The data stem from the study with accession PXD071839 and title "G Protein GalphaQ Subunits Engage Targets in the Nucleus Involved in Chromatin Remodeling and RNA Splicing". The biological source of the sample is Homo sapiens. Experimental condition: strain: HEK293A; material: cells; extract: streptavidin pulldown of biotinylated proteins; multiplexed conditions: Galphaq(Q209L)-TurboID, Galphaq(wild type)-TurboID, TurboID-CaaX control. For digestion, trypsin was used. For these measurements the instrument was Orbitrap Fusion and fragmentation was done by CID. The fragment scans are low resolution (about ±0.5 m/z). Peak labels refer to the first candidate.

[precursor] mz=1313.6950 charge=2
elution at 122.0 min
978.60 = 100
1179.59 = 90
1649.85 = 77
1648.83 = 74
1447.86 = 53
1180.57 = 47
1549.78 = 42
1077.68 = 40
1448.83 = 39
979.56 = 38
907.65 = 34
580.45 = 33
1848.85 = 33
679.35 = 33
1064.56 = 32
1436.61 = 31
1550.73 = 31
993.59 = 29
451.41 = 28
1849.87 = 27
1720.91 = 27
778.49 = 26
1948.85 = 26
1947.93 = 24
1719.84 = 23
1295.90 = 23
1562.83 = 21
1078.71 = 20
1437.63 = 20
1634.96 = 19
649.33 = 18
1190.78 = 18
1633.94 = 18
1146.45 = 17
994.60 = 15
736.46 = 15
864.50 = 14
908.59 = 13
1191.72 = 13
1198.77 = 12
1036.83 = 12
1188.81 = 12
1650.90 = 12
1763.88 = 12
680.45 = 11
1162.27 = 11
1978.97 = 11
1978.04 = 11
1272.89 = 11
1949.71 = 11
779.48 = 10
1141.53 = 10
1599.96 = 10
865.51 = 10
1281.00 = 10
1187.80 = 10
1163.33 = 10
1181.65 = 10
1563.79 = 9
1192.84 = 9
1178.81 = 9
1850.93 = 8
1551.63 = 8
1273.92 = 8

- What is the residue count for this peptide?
  Residues: 18.

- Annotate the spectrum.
  451.41 y1; 580.45 y2; 679.35 y3; 778.49 y4; 907.65 y5; 978.60 y6; 1077.68 y7; 1190.78 y8; 1447.86 y10; 1562.83 y11; 1633.94 y12; 1978.04 y15; 649.33 b3; 736.46 b4; 864.50 b5; 993.59 b6; 1064.56 b7; 1179.59 b8; 1436.61 b10; 1549.78 b11; 1648.83 b12; 1719.84 b13; 1848.85 b14; 1947.93 b15; 680.45 y3 iso1; 779.48 y4 iso1; 865.51 b5 iso1; 908.59 y5 iso1; 979.56 y6 iso1; 994.60 b6 iso1; 1078.71 y7 iso1; 1180.57 b8 iso1; 1191.72 y8 iso1; 1437.63 b10 iso1; 1448.83 y10 iso1; 1550.73 b11 iso1; 1563.79 y11 iso1; 1634.96 y12 iso1; 1649.85 b12 iso1; 1720.91 b13 iso1; 1849.87 b14 iso1; 1948.85 b15 iso1; 1978.97 y15 iso1

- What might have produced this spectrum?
  (tmtpro)-SQESQEADEQLVAEVVEK(tmtpro) - very strong, 99%